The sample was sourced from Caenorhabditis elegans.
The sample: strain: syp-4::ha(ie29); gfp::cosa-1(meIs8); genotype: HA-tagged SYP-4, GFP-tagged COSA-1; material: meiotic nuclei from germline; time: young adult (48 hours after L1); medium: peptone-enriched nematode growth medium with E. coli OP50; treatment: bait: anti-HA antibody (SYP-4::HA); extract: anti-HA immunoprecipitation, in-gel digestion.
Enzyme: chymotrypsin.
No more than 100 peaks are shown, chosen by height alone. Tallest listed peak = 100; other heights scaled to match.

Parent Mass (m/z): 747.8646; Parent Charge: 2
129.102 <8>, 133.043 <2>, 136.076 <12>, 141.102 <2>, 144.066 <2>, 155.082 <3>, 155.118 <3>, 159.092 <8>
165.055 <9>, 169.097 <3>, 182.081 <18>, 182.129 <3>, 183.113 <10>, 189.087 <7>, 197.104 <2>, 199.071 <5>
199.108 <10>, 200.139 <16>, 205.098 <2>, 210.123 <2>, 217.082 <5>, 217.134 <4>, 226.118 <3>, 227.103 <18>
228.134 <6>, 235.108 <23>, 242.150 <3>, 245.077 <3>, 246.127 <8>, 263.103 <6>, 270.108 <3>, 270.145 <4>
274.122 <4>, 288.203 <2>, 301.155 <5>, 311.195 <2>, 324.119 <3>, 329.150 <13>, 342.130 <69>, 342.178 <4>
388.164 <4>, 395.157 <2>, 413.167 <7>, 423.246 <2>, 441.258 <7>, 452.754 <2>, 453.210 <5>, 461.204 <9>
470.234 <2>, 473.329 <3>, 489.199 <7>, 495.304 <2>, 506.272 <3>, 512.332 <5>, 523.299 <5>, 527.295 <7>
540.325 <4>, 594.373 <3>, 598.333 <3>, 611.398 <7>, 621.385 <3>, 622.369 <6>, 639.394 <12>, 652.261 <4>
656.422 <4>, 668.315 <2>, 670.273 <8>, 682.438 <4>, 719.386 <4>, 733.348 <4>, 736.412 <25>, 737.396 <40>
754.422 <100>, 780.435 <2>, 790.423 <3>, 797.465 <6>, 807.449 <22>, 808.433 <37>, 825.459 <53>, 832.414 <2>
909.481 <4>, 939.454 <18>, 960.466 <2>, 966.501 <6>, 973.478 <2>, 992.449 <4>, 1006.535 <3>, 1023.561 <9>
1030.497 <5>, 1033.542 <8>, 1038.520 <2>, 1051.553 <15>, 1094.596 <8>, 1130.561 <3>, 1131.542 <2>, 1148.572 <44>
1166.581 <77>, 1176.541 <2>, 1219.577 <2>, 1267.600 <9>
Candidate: QVGRVVDAPEDFY
Certainty: near certain
PTMs: none
Molecular formula: C67H99N17O22
Monoisotopic mass: 1493.7151 Da
Error: -0.3 ppm
Matched intensity: 76%
Source protein: Fcf2 pre-rRNA processing C-terminal domain-containing protein (CELE_Y49F6B.2, Q9N4U1)
Measured neutral mass: 1493.715 Da
Residues whose order the peaks leave open: Q1-V2, G3-R4, P9-E10
Assigned peaks:
  754.42 b7
  1166.58 b11
  342.13 int PED
  825.46 b8
  1148.57 b11-H2O
  737.40 b7-NH3
  808.43 b8-NH3
  736.41 b7-H2O
  235.11 int DF-CO
  807.45 b8-H2O
  182.08 y1
  227.10 int PE
  200.14 a2
  1051.55 b10
  329.15 y2
  639.39 b6
  136.08 Imm-Y
  199.11 int PE-CO
  1267.60 y11
  1023.56 a10
  1033.54 b10-H2O
  670.27 y5
  413.17 int DAPE
  441.26 b4
  489.20 int PEDF
  611.40 a6
  228.13 b2
  263.10 int DF
  797.47 a8
  622.37 b6-NH3
  217.08 int ED-CO
  512.33 a5
  523.30 b5-NH3
  540.33 b5
  652.26 y5-H2O
  324.12 int PED-H2O
  169.10 int AP
  245.08 int ED
  621.39 b6-H2O
  452.75 b9-H2O++
  423.25 b4-H2O
  210.12 b2-H2O
  311.20 b6-H2O++
  141.10 int AP-CO